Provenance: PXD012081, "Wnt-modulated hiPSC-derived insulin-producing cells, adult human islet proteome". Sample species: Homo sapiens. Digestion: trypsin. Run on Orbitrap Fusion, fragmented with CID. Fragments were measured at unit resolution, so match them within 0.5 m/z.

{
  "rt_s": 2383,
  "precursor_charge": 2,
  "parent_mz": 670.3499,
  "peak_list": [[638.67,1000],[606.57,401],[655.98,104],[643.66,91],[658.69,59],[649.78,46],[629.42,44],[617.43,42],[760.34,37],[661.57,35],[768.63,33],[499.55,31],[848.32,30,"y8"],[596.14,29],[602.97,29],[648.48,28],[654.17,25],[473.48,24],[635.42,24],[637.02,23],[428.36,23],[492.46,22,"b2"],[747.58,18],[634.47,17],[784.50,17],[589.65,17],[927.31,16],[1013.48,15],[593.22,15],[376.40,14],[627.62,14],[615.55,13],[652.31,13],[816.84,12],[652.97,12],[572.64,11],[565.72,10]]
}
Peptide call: [TMT6plex]-M[Oxidation]DGLLM[Oxidation]VSGR
Conf.: tentative
Not ruled out: none
Neutral mass: 1338.685 Da